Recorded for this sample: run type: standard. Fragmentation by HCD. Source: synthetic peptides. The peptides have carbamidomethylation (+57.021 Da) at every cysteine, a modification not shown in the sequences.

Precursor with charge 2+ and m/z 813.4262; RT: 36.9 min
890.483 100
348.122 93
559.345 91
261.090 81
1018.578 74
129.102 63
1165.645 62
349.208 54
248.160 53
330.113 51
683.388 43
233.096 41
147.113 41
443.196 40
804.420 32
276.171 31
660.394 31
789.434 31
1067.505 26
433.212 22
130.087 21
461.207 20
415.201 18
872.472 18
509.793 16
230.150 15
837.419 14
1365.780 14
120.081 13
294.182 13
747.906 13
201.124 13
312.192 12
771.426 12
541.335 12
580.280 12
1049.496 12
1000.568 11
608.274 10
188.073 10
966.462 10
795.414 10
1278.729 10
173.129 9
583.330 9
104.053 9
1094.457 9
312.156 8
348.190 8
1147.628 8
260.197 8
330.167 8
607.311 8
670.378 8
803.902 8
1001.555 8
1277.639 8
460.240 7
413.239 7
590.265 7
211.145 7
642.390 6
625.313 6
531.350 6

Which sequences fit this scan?
MESLFKTETPLTTK (confidence 0.99)

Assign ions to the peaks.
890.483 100 y8
348.122 93 b3
559.345 91 y5
261.090 81 b2
1018.578 74 y9
129.102 63 y1-H2O
1165.645 62 y10
349.208 54 y3
248.160 53 y2
330.113 51 b3-H2O
683.388 43 y12^2
233.096 41 a2
147.113 41 y1
443.196 40 b4-H2O
804.420 32 p-H2O^2
276.171 31 internal FK
660.394 31 y6
789.434 31 y7
1067.505 26 b9
433.212 22 a4
130.087 21 y1-NH3
461.207 20 b4
415.201 18 n/a
872.472 18 y8-H2O
509.793 16 y9^2
230.150 15 y2-H2O
837.419 14 b7
1365.780 14 n/a
120.081 13 imm F
294.182 13 internal TPL-H2O
747.906 13 y13^2
201.124 13 internal SL
312.192 12 internal TPL
771.426 12 y7-H2O
541.335 12 y5-H2O
580.280 12 a5
1049.496 12 b9-H2O
1000.568 11 y9-H2O
608.274 10 b5
188.073 10 n/a
966.462 10 b8
795.414 10 n/a
1278.729 10 y11
173.129 9 internal SL-CO
583.330 9 y10^2
104.053 9 imm M
1094.457 9 n/a
312.156 8 internal ESL-H2O
348.190 8 internal SLF
1147.628 8 y10-H2O
260.197 8 n/a
330.167 8 internal ESL
607.311 8 n/a
670.378 8 n/a
803.902 8 n/a
1001.555 8 y9-NH3
1277.639 8 b11
460.240 7 internal KTET
413.239 7 internal TPLT
590.265 7 b5-H2O
211.145 7 internal PL
642.390 6 n/a
625.313 6 n/a
531.350 6 n/a

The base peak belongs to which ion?
The m/z 890.483 peak is y8, meaning the last 8 residues (TETPLTTK), charge 1+.

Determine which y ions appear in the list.
y1, y2, y3, y5, y6, y7, y8, y9, y10, y11, y12 and y13.